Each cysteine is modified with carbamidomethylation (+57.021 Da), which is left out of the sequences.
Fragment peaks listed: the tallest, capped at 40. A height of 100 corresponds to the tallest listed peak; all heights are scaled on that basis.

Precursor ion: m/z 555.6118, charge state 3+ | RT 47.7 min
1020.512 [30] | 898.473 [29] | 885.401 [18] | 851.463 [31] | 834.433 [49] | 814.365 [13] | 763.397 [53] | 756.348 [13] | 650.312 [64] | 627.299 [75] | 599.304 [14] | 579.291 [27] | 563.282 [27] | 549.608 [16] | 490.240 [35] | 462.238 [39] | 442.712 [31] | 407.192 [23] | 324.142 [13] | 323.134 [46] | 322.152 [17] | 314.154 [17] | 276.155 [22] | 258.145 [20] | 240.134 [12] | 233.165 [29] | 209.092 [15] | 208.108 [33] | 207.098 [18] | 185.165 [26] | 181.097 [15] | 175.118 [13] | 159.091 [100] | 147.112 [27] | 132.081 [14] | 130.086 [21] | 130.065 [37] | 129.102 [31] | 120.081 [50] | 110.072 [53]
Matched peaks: 110.072 (H immonium) | 129.102 (y1-H2O) | 130.086 (y1-NH3) | 147.112 (y1) | 159.091 (W immonium) | 208.108 (b2-H2O) | 209.092 (b2-NH3) | 258.145 (y2-H2O) | 276.155 (y2) | 314.154 (b6-H2O++) | 322.152 (b3-H2O) | 323.134 (b3-NH3) | 407.192 (b7-H2O++) | 442.712 (b8-H2O++) | 462.238 (y3) | 490.240 (b5-H2O) | 549.608 (prec-H2O+++) | 563.282 (y4) | 579.291 (y9++) | 627.299 (b6-H2O) | 650.312 (y5) | 763.397 (y6) | 814.365 (b7-NH3) | 834.433 (y7) | 885.401 (b8-NH3) | 1020.512 (y8)
Peptide: QPNPAHWALSTWEK
Probability: 0.99
Modified residues: none
Chemical formula: C77H109N21O21
Precursor mass error: +1.7 ppm
Source protein: NAD-dependent protein lipoamidase sirtuin-4, mitochondrial (SIRT4, Q9Y6E7)
Order not fixed by the main ion series: Q1-A5

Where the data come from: In terms of species, the sample is from Homo sapiens. Fragmentation type: HCD.